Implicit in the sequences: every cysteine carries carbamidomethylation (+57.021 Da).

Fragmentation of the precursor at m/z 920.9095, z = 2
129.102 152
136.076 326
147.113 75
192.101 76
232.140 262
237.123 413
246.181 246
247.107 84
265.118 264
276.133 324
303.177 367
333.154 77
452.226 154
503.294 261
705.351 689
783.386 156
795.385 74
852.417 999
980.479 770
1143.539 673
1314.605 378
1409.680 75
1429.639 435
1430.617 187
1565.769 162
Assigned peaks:
136.076: imm(Y)
232.140: y2
237.123: a2
247.107: b2-H2O
265.118: b2
276.133: QF internal
303.177: y3
503.294: y5
705.351: y7
852.417: y8
980.479: y9
1143.539: y10
1314.605: y12
1429.639: y13
Assignment: YTFDGNYQFSDTVAGR
Confidence: 0.99
Mods: none
Theoretical neutral mass: 1839.8064 Da
Mass error: -1.1 ppm
Share of listed intensity explained: 81%
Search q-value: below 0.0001
Species: Pseudomonas putida
Observed mass: 1839.804 Da

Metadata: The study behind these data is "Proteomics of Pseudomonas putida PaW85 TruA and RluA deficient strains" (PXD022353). Source species: Pseudomonas putida KT2440. Digestion of the proteins employed trypsin. Analysis was carried out on LTQ Orbitrap XL.